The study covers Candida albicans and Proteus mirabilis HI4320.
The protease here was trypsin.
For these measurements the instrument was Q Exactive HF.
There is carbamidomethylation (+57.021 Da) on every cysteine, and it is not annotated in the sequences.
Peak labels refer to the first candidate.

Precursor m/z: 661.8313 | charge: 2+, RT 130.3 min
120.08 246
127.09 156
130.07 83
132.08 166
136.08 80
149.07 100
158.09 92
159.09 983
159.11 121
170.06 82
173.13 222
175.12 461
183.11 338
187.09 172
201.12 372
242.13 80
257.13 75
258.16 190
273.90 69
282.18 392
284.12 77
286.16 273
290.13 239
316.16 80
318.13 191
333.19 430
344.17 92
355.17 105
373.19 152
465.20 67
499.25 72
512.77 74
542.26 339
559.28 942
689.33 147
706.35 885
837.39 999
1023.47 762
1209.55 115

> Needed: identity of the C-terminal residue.
R, arginine.

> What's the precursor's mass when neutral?
That works out to 1321.648 Da: (m/z − 1.00728) × 2.

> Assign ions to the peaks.
y1 +R 175.12 | y3 +GT 333.19 | y5 +PE 559.28 | y6 +F 706.35 | y7 +M 837.39 | y8 +W 1023.47 | b2 +IS 201.12 | y1-17 158.09 | y3-17 316.16 | y5-17 542.26 | y6-17 689.33 | b2-18 183.11 | b3-18 282.18 | a2 173.13 | VW-28 internal 258.16 | PEG internal 284.12 | VW internal 286.16 | WM-28 internal 290.13 | WM internal 318.13 | WMF internal 465.20 | immonium F 120.08 | immonium W 159.09

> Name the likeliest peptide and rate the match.
1) ISVWMFPEGTR [99%]

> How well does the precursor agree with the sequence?
Referenced to the computed m/z of 661.8317, the error is -0.6 ppm.

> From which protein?
1-acyl-sn-glycerol-3-phosphate acyltransferase (plsC, B4F2J1, Proteus mirabilis), residues 140 to 150.

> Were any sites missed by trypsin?
Count: 0.

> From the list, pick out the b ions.
b2.